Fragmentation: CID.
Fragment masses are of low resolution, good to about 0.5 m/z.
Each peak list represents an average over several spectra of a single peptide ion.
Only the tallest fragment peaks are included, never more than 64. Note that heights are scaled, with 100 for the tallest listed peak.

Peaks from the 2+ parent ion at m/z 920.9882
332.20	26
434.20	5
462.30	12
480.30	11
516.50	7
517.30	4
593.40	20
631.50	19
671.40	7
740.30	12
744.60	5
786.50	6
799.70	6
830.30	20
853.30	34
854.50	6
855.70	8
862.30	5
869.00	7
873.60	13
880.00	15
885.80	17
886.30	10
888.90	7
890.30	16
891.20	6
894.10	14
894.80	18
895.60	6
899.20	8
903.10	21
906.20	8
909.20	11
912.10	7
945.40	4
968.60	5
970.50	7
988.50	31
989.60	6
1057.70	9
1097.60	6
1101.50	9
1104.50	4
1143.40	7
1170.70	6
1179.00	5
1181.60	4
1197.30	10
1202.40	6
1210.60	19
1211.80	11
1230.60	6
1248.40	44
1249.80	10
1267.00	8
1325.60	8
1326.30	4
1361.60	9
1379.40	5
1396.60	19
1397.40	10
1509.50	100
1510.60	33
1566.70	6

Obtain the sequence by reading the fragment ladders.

At charge 2+, a precursor m/z of 920.9882 gives a neutral mass of 1839.962 Da.

y series (read from the C-terminus; start 19.018, water plus a proton):
y 332.20: +313.18 = a gap that this step does not resolve
y 516.50: +184.30 = possibly A + L/I, or P + S
y 631.50: +115.00 = D
y 744.60: +113.10 = L/I
y 873.60: +129.00 = E
y 988.50: +114.90 = D
y 1101.50: +113.00 = L/I
y 1248.40: +146.90 = F
y 1361.60: +113.20 = L/I
What remains between the final y ion and the whole peptide (MH+)? 479.37 = a gap that this step does not resolve

b-ion ladder, read starting at the N-terminus, from a single proton (1.007):
b 480.30: +479.29 = a gap that this step does not resolve
b 593.40: +113.10 = L/I
b 740.30: +146.90 = F
b 853.30: +113.00 = L/I
b 968.60: +115.30 = D
b 1097.60: +129.00 = E
b 1210.60: +113.00 = L/I
b 1325.60: +115.00 = D
b 1396.60: +71.00 = A
b 1509.50: +112.90 = L/I
b 1566.70: +57.20 = G
Gap from the last b ion to MH+ - H2O: 256.26 = a gap consistent with K/Q + K/Q

From these steps alone: <gap 479.29>LFLDELDALG<gap 256.26>. Each L may be isoleucine.

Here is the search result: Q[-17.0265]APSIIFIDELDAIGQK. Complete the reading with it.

479.29 Da is Q[-17.0265]APSI, whose residues add up to 479.238.
256.26 Da is QK, whose residues add up to 256.154.
Peptide mass: 1839.962 Da (calculated).

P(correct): 0.99
What each peak is:
y3	332.20
y5	516.50
y6	631.50
y7	744.60
y8	873.60
y9	988.50
y10	1101.50
y11	1248.40
y12	1361.60
y15 2+	830.30
b5	480.30
b6	593.40
b7	740.30
b8	853.30
b9	968.60
b10	1097.60
b11	1210.60
b12	1325.60
b13	1396.60
b14	1509.50
b15	1566.70
y9-H2O	970.50
y11-H2O	1230.60
b5-H2O	462.30
p-H2O 2+	912.10
y9 M+1	989.60
b13 M+1	1397.40
b14 M+1	1510.60